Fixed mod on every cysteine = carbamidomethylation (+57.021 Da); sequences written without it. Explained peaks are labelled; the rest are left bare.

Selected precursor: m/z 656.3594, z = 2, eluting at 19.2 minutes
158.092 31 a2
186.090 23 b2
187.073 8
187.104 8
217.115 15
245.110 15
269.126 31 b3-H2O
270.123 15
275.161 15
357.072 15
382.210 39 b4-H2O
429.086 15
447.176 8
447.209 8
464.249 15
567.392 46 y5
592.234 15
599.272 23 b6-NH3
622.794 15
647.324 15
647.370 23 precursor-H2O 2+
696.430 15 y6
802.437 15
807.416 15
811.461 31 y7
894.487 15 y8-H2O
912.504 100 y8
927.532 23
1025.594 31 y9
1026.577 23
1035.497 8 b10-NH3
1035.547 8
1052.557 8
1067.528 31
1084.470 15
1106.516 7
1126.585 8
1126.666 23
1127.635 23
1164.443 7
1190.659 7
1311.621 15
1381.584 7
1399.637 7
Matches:
1) NATITDEPPILK (99%)
Molecular formula: C58H98N14O20 | Calculated monoisotopic mass: 1310.7082 Da | Explained intensity: 49% | Backbone bonds with an ion: 6 of 11 | Order not fixed by the main ion series: N1-A2, P8-K12

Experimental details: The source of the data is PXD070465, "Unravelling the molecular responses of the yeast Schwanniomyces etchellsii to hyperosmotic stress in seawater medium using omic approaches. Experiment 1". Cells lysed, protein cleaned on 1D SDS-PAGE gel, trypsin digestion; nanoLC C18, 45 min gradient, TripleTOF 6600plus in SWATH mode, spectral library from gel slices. The protease used was trypsin. These spectra were measured on TripleTOF 6600+.